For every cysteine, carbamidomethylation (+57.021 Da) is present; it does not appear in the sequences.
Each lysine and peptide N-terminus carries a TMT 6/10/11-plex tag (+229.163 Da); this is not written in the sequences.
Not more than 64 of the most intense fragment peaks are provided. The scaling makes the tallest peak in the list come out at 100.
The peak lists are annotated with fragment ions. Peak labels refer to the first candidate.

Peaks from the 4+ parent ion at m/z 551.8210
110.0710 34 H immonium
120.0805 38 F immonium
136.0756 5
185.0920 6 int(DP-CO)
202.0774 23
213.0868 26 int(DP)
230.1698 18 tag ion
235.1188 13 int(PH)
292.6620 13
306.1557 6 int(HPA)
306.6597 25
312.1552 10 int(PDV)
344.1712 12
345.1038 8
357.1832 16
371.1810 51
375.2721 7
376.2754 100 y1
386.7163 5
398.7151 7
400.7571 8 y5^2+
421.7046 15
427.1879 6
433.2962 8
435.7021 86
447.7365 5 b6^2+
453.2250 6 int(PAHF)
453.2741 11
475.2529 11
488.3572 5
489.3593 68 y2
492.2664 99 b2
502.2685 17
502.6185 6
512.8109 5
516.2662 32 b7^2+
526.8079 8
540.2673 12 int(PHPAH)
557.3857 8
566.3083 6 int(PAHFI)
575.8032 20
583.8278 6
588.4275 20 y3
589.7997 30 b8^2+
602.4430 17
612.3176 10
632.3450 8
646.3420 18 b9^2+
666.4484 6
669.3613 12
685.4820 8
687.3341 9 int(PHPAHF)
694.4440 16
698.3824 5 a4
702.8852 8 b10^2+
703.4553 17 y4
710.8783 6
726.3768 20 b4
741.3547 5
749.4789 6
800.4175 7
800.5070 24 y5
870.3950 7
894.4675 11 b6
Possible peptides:
1. FDPHPAHFILPDVIK, confident, 99%
Formula: C101[13C]8H164N22[15N]2O24
Theoretical neutral mass: 2203.2559 Da
Intensity explained: 57%
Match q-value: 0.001
Stretches of unproven order: F1-D2, P3-H4, P5-A6

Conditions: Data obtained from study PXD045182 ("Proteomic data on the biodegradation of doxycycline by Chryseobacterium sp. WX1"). The sample is from Chryseobacterium sp. P567. Recorded for this sample: strain: WX1; material: cells; time: 24 h; medium: doxycycline degradation medium. The peptides come from proteins digested with trypsin. Acquired on Orbitrap Exploris 480 with HCD.